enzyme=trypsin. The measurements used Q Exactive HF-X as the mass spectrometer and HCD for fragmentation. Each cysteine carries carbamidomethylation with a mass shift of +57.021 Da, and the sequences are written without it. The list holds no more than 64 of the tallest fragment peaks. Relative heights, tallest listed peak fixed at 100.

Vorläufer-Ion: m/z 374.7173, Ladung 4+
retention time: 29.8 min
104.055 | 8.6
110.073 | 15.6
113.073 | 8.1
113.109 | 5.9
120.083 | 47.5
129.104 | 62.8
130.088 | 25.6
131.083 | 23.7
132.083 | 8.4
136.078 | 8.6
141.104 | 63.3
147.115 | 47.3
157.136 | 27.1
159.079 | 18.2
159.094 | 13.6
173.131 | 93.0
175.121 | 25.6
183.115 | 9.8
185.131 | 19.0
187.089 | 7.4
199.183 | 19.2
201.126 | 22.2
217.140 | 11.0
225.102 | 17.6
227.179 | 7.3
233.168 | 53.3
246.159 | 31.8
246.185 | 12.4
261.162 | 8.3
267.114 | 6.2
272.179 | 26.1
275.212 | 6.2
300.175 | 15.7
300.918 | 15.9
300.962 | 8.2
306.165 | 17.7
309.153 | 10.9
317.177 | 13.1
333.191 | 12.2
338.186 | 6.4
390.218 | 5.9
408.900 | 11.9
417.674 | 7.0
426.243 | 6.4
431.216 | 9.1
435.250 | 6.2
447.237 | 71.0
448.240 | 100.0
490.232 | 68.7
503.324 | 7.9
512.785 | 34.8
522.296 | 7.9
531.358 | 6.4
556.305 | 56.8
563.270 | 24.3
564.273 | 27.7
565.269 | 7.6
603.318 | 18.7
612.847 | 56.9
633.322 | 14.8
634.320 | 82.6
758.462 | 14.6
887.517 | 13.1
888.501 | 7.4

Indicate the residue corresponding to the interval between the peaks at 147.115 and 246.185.
gap=99.070; residue=valine (V); residue mass=99.068

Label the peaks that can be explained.
147.115,y1 +K
246.185,y2 +V
173.131,y3++ +V
758.462,y7
512.785,y9++ +HE
556.305,y10++ +S
612.847,y11++ +L
408.900,y11+++
159.079,b2 +AS
129.104,y1-H2O
130.088,y1-NH3
435.250,y8-H2O++
131.083,a2
338.186,internal LSH
110.073,H immonium

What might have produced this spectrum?
ASLLSHEGKNNVVK (confidence 99%)

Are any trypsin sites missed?
The sequence shows 1: after K9.

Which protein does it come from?
Beta sliding clamp (dnaN, A0AAW8RG30, Carnobacterium divergens), residues 280 to 293 (other genes whose proteins hold it: 2).

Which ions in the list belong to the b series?
b2.

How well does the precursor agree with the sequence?
The calculated m/z comes out at 374.7111, for an error of +16.4 ppm.